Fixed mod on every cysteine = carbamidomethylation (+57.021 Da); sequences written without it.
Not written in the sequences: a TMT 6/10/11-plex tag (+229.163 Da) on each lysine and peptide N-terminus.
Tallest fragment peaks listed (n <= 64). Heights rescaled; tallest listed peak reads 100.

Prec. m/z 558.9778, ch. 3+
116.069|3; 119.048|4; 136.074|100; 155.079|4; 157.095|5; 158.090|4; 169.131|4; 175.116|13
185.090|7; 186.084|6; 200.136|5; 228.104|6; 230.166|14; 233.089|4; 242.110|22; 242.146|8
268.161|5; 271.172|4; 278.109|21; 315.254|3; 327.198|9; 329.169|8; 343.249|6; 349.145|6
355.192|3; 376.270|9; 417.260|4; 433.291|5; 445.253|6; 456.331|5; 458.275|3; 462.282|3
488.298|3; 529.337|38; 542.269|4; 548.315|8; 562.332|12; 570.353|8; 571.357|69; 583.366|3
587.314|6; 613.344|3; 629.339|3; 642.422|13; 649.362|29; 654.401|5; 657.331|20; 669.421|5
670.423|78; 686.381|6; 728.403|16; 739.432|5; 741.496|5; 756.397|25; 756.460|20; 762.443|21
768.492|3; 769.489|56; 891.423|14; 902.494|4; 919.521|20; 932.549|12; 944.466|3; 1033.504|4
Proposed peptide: GGTDPVYNIGALLR
ID confidence: near certain, 99%
Not ruled out: none
PTMs: only the fixed ones
Calculated mass: 1673.9304 Da
Source protein: Syntabulin (Sybu, Q8BHS8)
Location: 633-646
Protein's organism: Mus musculus
Observed mass: 1673.912 Da
Labelled peaks:
116.069|3 <n/a>; 119.048|4 <n/a>; 136.074|100 <immonium Y>; 155.079|4 <n/a>; 157.095|5 <n/a>; 158.090|4 <y1-NH3>; 169.131|4 <n/a>; 175.116|13 <y1>
185.090|7 <n/a>; 186.084|6 <n/a>; 200.136|5 <n/a>; 228.104|6 <n/a>; 230.166|14 <intact tag>; 233.089|4 <n/a>; 242.110|22 <n/a>; 242.146|8 <internal-IGA>
268.161|5 <n/a>; 271.172|4 <y2-NH3>; 278.109|21 <n/a>; 315.254|3 <n/a>; 327.198|9 <n/a>; 329.169|8 <n/a>; 343.249|6 <n/a>; 349.145|6 <n/a>
355.192|3 <n/a>; 376.270|9 <n/a>; 417.260|4 <a3>; 433.291|5 <n/a>; 445.253|6 <b3>; 456.331|5 <n/a>; 458.275|3 <n/a>; 462.282|3 <n/a>
488.298|3 <n/a>; 529.337|38 <y5>; 542.269|4 <b4-H2O>; 548.315|8 <n/a>; 562.332|12 <n/a>; 570.353|8 <n/a>; 571.357|69 <n/a>; 583.366|3 <n/a>
587.314|6 <internal-PVYNI>; 613.344|3 <n/a>; 629.339|3 <a5>; 642.422|13 <y6>; 649.362|29 <n/a>; 654.401|5 <n/a>; 657.331|20 <b5>; 669.421|5 <n/a>
670.423|78 <n/a>; 686.381|6 <n/a>; 728.403|16 <a6>; 739.432|5 <y7-NH3>; 741.496|5 <n/a>; 756.397|25 <b6>; 756.460|20 <y7>; 762.443|21 <n/a>
768.492|3 <n/a>; 769.489|56 <n/a>; 891.423|14 <n/a>; 902.494|4 <y8-NH3>; 919.521|20 <y8>; 932.549|12 <n/a>; 944.466|3 <n/a>; 1033.504|4 <b8>

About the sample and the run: Organism of origin: Mus musculus. The study tests whether sitagliptin, an antidiabetic drug, reduces L-dopa-induced dyskinesia in a mouse model of Parkinson's disease made by unilateral 6-OHDA lesion. Lesioned mice received L-dopa with vehicle or with sitagliptin for 11 days, and striatal proteomes were compared by TMT 11-plex labelling with high-pH fractionation. Proteolysis was carried out with trypsin. Run on Orbitrap Exploris 240, fragmented with HCD.